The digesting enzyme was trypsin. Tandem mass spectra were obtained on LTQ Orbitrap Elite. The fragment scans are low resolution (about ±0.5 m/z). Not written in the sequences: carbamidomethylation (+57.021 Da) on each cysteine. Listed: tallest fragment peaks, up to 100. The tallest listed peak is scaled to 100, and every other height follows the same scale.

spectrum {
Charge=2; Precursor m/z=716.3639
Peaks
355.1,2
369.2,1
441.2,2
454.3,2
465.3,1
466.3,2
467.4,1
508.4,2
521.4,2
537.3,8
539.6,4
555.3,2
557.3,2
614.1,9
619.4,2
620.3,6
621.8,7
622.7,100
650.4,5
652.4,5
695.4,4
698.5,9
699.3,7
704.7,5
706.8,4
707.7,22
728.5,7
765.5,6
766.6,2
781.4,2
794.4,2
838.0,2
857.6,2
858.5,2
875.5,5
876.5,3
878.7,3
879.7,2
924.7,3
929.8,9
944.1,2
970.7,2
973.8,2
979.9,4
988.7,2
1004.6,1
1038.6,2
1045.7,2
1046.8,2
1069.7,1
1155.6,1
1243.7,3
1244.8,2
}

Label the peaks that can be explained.
m/z 622.7: y11++
m/z 707.7: prec-H2O++
m/z 728.5: y6
m/z 875.5: y7
m/z 1243.7: y11
m/z 876.5: y7 isotope
m/z 1045.7: y9
m/z 970.7: y8-H2O
m/z 857.6: y7-H2O
m/z 508.4: y4
m/z 1244.8: y11 isotope
m/z 1046.8: y9 isotope

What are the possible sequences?
STPTGLFGYWGNK(+4.03) [confident, 99%]

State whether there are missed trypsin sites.
No missed sites.

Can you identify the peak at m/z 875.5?
Identity of m/z 875.5: y7 - the last 7 residues (FGYWGNK), charge 1+.

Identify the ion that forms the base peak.
That's y11++ at m/z 622.7, in other words the last 11 residues (PTGLFGYWGNK), charge 2+.

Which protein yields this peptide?
Inositol polyphosphate 5-phosphatase K (INPP5K, Q9BT40), residues 117 to 129.